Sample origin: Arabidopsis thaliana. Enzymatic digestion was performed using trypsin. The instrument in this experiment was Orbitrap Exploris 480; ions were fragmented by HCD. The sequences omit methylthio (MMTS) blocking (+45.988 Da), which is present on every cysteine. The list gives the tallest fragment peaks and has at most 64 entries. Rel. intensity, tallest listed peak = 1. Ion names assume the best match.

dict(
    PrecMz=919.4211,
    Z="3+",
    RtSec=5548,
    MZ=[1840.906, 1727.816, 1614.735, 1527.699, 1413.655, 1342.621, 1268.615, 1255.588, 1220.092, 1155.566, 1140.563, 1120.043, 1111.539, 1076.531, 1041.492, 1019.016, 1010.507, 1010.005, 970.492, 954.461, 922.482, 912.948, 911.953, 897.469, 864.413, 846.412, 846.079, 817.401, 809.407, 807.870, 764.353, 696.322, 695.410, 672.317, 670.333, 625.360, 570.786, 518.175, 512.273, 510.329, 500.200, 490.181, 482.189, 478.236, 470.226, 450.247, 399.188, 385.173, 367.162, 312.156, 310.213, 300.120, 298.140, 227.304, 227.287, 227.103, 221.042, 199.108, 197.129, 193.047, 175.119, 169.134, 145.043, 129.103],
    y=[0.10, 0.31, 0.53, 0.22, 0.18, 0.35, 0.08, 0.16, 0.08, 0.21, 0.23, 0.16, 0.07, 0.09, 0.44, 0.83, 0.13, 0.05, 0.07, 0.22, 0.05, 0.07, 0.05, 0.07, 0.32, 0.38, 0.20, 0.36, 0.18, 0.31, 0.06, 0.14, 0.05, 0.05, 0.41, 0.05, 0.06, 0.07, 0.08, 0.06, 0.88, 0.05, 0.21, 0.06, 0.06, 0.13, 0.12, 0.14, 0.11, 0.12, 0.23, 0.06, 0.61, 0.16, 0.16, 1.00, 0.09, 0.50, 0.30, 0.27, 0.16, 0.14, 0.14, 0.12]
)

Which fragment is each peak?
| m/z | ion |
|---|---|
| 175.119 | y1 |
| 450.247 | y3 |
| 670.333 | y5 |
| 817.401 | y6 |
| 954.461 | y7 |
| 1041.492 | y8 |
| 1140.563 | y9 |
| 570.786 | y9^2 |
| 1255.588 | y10 |
| 1342.621 | y11 |
| 1413.655 | y12 |
| 1527.699 | y13 |
| 764.353 | y13^2 |
| 1614.735 | y14 |
| 807.870 | y14^2 |
| 1727.816 | y15 |
| 864.413 | y15^2 |
| 1840.906 | y16 |
| 970.492 | y17^2 |
| 1019.016 | y18^2 |
| 1076.531 | y19^2 |
| 1120.043 | y20^2 |
| 1155.566 | y21^2 |
| 1220.092 | y22^2 |
| 1268.615 | y23^2 |
| 846.079 | y23^3 |
| 221.042 | b2 |
| 518.175 | b5 |
| 911.953 | y16-H2O^2 |
| 1010.005 | y18-H2O^2 |
| 1010.507 | y18-NH3^2 |
| 1111.539 | y20-NH3^2 |
| 193.047 | a2 |
| 490.181 | a5 |
| 169.134 | internal PV-CO |
| 197.129 | internal PV |
| 199.108 | internal PE-CO |
| 227.103 | internal PE |
| 298.140 | internal APE |
| 300.120 | internal SDP |
| 310.213 | internal PVI |
| 312.156 | internal DPV |
| 385.173 | internal PEAS |
| 399.188 | internal SDPV |
| 500.200 | internal PEASD |
| 510.329 | internal PVILS |
| 846.412 | y23^3 isotope |

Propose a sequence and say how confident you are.
CAPEASDPVILSNASDVSHFGYFQR, firm, 99%